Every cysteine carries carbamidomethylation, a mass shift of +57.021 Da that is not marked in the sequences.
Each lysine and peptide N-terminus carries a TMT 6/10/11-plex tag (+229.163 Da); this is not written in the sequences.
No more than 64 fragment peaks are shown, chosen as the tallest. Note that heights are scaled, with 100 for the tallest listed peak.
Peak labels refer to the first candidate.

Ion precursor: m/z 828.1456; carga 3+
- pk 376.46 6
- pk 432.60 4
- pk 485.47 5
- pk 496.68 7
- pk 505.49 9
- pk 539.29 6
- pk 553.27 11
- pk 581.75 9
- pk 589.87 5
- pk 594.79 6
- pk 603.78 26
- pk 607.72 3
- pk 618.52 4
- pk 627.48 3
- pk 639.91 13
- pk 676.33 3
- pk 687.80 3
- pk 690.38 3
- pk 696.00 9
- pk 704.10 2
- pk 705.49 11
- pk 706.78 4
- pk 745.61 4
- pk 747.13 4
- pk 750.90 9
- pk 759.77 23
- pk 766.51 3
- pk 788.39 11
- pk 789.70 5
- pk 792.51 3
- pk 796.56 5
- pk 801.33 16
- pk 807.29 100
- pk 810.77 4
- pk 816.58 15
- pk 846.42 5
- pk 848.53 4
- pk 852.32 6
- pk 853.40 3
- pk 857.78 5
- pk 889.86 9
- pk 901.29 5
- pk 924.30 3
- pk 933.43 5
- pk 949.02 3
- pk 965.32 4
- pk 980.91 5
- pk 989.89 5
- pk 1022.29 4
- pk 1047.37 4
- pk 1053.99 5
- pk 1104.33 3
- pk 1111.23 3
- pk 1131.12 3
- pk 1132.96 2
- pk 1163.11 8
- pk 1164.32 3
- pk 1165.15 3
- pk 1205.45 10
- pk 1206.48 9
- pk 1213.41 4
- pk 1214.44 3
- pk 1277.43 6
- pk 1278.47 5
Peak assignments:
ion	m/z
y2	505.49
b5²⁺	553.27
y8-H2O²⁺	581.75
b6²⁺	603.78
y3	618.52
y4	705.49
b9-NH3²⁺ or b9-H2O²⁺	750.90
b9²⁺	759.77
y12-H2O²⁺	801.33
b10-H2O²⁺ or b10-NH3²⁺	807.29
b3-NH3	846.42
y5	852.32
y5 iso1	853.40
b11²⁺	889.86
b6	1205.45
b6 iso1	1206.48
Putative IDs: {"FKEQLTPSQIM(+15.99)SLEK": "99%"}
PTMs: oxidation on M11
Calculated mass: 2481.4121 Da
Explained intensity: 53%
Cleavages seen: 7 of 14
Order not fixed by the main ion series: F1-L5, P7-Q9, E14-K15

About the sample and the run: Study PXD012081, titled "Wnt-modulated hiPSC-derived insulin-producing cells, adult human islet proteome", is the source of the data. This one is from Homo sapiens. Recorded for this sample: run type: fraction series; material: hiPSC-derived pancreatic endocrine cells and adult pancreatic islets (mixed in TMT pool); extract: basic pH reversed-phase peptide fraction. Cleavage enzyme: trypsin. Mass spectrometer Orbitrap Fusion, fragmentation CID. MS2 resolution: low (0.5 m/z tolerance).